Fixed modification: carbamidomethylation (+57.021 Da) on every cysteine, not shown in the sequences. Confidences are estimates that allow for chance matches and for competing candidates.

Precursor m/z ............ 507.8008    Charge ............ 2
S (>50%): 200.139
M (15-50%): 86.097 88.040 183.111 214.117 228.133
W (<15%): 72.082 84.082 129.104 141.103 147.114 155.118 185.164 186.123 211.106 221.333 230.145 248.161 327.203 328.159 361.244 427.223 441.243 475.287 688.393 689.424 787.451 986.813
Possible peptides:
  NLVNVNLTK [0.99]
Molecular formula: C44H79N13O14 | Error: +0.1 ppm | Matched intensity: 75% | Bonds covered: 7 of 8 | Source protein: DNA gyrase subunit A (gyrA, P72524) | Taxon: Streptococcus pneumoniae | Observed mass: 1013.587 Da
Fragment annotation: V immonium = 72.082; K-NH3 immonium = 84.082; L/I immonium = 86.097; y1-H2O = 129.104; y1 = 147.114; internal VN-CO = 186.123; a2 = 200.139; b2-NH3 = 211.106; internal VN = 214.117; b2 = 228.133; y2 = 248.161; b3 = 327.203; internal NVN = 328.159; y3 = 361.244; b4 = 441.243; y4 = 475.287; y6 = 688.393

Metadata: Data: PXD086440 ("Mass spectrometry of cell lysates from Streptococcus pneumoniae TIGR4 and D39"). Organisms in this study: Streptococcus pneumoniae TIGR4 and Streptococcus pneumoniae D39. Cell lysates of Streptococcus pneumoniae strains TIGR4, a TIGR4 prp deletion mutant and D39 were fractionated by size-exclusion chromatography to identify an unknown protease. Protein bands from SDS-PAGE of the collected fractions were excised and identified by LC-MS/MS. The sample: strain: D39; genotype: wild type; material: cell lysate; extract: size-exclusion fractions 4-5, >10 kDa, SDS-PAGE band. Proteins were proteolysed with trypsin. Instrument for these spectra: Q Exactive HF.